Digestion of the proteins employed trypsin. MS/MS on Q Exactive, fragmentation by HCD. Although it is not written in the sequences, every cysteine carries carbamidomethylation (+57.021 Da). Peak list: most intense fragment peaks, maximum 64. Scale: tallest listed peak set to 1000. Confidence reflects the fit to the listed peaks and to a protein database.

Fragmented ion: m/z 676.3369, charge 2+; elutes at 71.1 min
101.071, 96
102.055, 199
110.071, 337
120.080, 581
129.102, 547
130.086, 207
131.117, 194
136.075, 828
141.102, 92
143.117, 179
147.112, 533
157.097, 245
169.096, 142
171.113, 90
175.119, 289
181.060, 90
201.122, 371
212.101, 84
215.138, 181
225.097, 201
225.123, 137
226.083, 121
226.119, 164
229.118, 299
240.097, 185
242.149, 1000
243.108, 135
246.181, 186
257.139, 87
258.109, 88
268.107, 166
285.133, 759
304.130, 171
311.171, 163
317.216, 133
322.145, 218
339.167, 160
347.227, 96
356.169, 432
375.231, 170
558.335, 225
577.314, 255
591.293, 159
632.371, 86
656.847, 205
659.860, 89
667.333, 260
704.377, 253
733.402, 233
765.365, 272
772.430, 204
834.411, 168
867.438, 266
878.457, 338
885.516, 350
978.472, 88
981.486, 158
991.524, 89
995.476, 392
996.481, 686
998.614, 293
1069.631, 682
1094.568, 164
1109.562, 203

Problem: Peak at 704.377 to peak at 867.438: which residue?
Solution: Spacing 163.061 -> tyrosine (Y), residue mass 163.063.

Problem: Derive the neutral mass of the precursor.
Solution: Subtract 1.00728 from the m/z and multiply the result by 2: 1350.659 Da.

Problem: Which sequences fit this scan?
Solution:
1. QNLEYLEDSLK (99%)

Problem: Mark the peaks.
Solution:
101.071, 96 a1
102.055, 199 imm. E
110.071, 337 n/a
120.080, 581 n/a
129.102, 547 y1-H2O
130.086, 207 y1-NH3
131.117, 194 n/a
136.075, 828 imm. Y
141.102, 92 n/a
143.117, 179 n/a
147.112, 533 y1
157.097, 245 n/a
169.096, 142 n/a
171.113, 90 n/a
175.119, 289 n/a
181.060, 90 n/a
201.122, 371 n/a
212.101, 84 n/a
215.138, 181 n/a
225.097, 201 b2-H2O
225.123, 137 n/a
226.083, 121 b2-NH3
226.119, 164 n/a
229.118, 299 n/a
240.097, 185 n/a
242.149, 1000 n/a
243.108, 135 b2
246.181, 186 n/a
257.139, 87 n/a
258.109, 88 n/a
268.107, 166 n/a
285.133, 759 n/a
304.130, 171 n/a
311.171, 163 n/a
317.216, 133 n/a
322.145, 218 n/a
339.167, 160 b3-NH3
347.227, 96 y3
356.169, 432 n/a
375.231, 170 n/a
558.335, 225 n/a
577.314, 255 n/a
591.293, 159 y5
632.371, 86 n/a
656.847, 205 n/a
659.860, 89 n/a
667.333, 260 precursor-H2O²⁺
704.377, 253 y6
733.402, 233 n/a
765.365, 272 n/a
772.430, 204 n/a
834.411, 168 n/a
867.438, 266 y7
878.457, 338 n/a
885.516, 350 n/a
978.472, 88 y8-H2O
981.486, 158 n/a
991.524, 89 n/a
995.476, 392 n/a
996.481, 686 y8
998.614, 293 n/a
1069.631, 682 n/a
1094.568, 164 n/a
1109.562, 203 y9

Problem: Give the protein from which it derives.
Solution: Protein kinase C-like 1 (PKC1, P24583), residues 49 to 59.

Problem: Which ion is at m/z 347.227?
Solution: The ion y3 gives the peak at m/z 347.227; it corresponds to the last 3 residues (SLK), charge 1+.